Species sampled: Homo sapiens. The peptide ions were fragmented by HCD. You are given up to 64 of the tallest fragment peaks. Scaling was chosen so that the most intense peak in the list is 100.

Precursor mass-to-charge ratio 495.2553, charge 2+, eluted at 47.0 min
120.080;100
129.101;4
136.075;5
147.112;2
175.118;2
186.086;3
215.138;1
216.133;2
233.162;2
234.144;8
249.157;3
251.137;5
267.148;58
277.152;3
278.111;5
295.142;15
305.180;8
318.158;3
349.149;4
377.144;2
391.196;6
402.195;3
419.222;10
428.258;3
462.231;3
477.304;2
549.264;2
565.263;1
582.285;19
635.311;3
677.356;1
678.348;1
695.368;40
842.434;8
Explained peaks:
147.112: y1 +K
234.144: y2 +S
305.180: y3 +A
419.222: y4 +N
582.285: y5 +Y
695.368: y6 +L
842.434: y7 +F
295.142: b2 +FF
129.101: y1-H2O
216.133: y2-H2O
402.195: y4-NH3
565.263: y5-NH3
677.356: y6-H2O
678.348: y6-NH3
267.148: a2
186.086: int NA
249.157: int LY-CO
277.152: int LY
278.111: int YN
349.149: int YNA
391.196: int LYN
462.231: int LYNA
120.080: F immonium
136.075: Y immonium
Top hit: FFLYNASK, 0.99
Molecular formula: C49H68N10O12
Theoretical neutral mass: 988.5018 Da
Explained intensity: 93%
Bond coverage: 7 of 7
Stretches of unproven order: none